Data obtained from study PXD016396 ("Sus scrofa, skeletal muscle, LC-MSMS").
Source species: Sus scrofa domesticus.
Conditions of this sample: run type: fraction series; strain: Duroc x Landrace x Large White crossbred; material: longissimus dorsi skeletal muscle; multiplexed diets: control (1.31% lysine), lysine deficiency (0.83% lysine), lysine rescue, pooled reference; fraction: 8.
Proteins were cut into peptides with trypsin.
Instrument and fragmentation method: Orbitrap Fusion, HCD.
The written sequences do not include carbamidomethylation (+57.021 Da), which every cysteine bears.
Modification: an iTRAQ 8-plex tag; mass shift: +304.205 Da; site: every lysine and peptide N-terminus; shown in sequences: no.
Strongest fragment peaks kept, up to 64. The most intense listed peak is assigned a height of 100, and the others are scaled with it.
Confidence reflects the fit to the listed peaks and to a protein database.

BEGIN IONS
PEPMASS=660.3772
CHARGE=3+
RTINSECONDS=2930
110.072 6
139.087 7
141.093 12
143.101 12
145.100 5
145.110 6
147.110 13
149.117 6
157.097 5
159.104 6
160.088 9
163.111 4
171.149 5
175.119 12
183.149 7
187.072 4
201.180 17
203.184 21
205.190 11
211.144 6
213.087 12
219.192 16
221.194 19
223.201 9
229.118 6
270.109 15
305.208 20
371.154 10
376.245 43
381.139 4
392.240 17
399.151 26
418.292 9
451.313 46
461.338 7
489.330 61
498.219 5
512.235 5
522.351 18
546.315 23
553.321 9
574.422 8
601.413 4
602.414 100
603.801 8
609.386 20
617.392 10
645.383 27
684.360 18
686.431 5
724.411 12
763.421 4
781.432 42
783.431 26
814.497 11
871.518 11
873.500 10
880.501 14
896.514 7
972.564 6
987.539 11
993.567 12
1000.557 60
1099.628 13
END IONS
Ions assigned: 451.31 = y1 | 522.35 = y2 | 609.39 = y3 | 724.41 = y4 | 781.43 = y5 | 880.50 = y6 | 376.25 = b1 | 489.33 = b2 | 602.41 = b3 | 814.50 = b5 | 871.52 = b6 | 1000.56 = b7 | 1099.63 = b8 | 763.42 = y5-H2O | 461.34 = a2 | 574.42 = a3 | 972.56 = a7 | 157.10 = int. VG | 183.15 = int. LP-CO | 187.07 = int. GE | 211.14 = int. LP | 213.09 = int. PD | 229.12 = int. EV | 270.11 = int. PDG | 399.15 = int. PDGE | 498.22 = int. PDGEV
Proposed peptide: AILPDGEVVGDSAK
Certainty: very high
Mods: only the fixed ones
Monoisotopic mass: 1978.1196 Da
Precursor error: -5.0 ppm
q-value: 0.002
Precursor neutral mass: 1978.110 Da
Peptide ends: one end was not made by the enzyme
Order not fixed by the main ion series: P4-D5